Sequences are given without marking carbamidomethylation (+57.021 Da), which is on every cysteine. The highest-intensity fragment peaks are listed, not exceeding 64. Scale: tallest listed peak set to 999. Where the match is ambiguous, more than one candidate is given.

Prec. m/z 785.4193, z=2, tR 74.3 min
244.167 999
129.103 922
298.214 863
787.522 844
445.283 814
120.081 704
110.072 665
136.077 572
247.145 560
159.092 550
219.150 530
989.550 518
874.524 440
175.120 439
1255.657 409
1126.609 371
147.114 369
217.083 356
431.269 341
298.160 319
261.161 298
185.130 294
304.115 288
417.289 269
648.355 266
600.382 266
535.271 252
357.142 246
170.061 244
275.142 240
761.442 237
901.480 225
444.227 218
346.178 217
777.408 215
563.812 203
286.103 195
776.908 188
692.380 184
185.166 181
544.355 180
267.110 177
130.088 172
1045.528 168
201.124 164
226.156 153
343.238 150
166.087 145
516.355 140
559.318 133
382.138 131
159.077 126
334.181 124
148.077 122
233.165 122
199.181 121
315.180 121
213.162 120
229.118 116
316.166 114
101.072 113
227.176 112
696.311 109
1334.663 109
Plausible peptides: {"WKEHDLLLTMQR": "99%"}
Modified residues: none
Calculated mass: 1568.8133 Da
Explained intensity: 30%
Bond coverage: 9 of 11
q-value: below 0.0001
From protein: Large ribosomal subunit protein mL38 (CAALFM_C203560CA, Q5AHD3)
Residues: 158-169
Taxon: Candida albicans
Precursor neutral mass: 1568.824 Da
Identified fragments:
244.167 999 <?>
129.103 922 <?>
298.214 863 <?>
787.522 844 <?>
445.283 814 <?>
120.081 704 <?>
110.072 665 <immonium H>
136.077 572 <?>
247.145 560 <?>
159.092 550 <immonium W>
219.150 530 <?>
989.550 518 <y8>
874.524 440 <y7>
175.120 439 <y1>
1255.657 409 <y10>
1126.609 371 <y9>
147.114 369 <?>
217.083 356 <?>
431.269 341 <?>
298.160 319 <b2-NH3>
261.161 298 <?>
185.130 294 <?>
304.115 288 <?>
417.289 269 <?>
648.355 266 <y5>
600.382 266 <?>
535.271 252 <y4>
357.142 246 <?>
170.061 244 <?>
275.142 240 <?>
761.442 237 <y6>
901.480 225 <?>
444.227 218 <b3>
346.178 217 <?>
777.408 215 <parent-NH3²⁺ isotope>
563.812 203 <y9²⁺>
286.103 195 <?>
776.908 188 <parent-NH3²⁺>
692.380 184 <y11²⁺>
185.166 181 <?>
544.355 180 <?>
267.110 177 <?>
130.088 172 <?>
1045.528 168 <?>
201.124 164 <?>
226.156 153 <?>
343.238 150 <?>
166.087 145 <?>
516.355 140 <?>
559.318 133 <?>
382.138 131 <int EHD>
159.077 126 <?>
334.181 124 <?>
148.077 122 <?>
233.165 122 <?>
199.181 121 <?>
315.180 121 <b2>
213.162 120 <?>
229.118 116 <?>
316.166 114 <?>
101.072 113 <immonium Q>
227.176 112 <?>
696.311 109 <b5>
1334.663 109 <?>

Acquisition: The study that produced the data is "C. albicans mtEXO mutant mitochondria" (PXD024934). Sample organism: Candida albicans. Experimental condition: material: isolated mitochondria; extract: FASP trypsin digest. The protease here was trypsin. Peptides were fragmented with HCD and the spectra were recorded on LTQ Orbitrap Elite.